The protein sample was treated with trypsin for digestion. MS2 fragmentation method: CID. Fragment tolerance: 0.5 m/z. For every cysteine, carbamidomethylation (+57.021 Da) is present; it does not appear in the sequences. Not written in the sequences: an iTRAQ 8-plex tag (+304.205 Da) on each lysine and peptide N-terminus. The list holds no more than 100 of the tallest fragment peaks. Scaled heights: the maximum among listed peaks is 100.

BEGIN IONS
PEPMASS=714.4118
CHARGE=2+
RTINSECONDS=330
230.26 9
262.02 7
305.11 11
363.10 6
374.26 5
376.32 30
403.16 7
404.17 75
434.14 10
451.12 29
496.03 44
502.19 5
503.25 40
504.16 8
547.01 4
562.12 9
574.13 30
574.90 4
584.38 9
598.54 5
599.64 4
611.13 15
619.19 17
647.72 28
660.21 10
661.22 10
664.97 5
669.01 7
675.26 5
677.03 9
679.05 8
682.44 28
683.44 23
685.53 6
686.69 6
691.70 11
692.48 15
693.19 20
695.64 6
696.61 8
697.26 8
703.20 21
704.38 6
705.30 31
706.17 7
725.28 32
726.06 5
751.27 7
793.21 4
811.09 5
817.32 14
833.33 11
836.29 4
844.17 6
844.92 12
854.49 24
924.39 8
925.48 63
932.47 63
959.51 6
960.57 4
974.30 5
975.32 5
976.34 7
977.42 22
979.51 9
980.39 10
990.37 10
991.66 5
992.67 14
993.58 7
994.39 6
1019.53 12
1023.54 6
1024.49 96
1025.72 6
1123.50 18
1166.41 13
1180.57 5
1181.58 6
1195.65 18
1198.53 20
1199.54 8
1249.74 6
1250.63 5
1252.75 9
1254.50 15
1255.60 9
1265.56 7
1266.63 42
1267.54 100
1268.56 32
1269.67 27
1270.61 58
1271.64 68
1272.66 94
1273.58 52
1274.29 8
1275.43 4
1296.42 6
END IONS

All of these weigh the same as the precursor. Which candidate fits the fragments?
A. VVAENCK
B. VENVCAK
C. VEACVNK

Answer: A
Count the b and y ions that match: 12 for A, 6 for B and 4 for C.

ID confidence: very strong
Labelled peaks: 376.32 (a1), 404.17 (b1), 434.14 (y1-NH3), 451.12 (y1), 503.25 (b2), 504.16 (b2 iso1), 574.13 (b3), 611.13 (y2), 703.20 (b4), 704.38 (b4 iso1), 705.30 (parent-H2O^2), 725.28 (y3), 817.32 (b5), 836.29 (y4-H2O), 854.49 (y4), 925.48 (y5), 959.51 (b6-H2O), 960.57 (b6-H2O iso1), 977.42 (b6), 1024.49 (y6)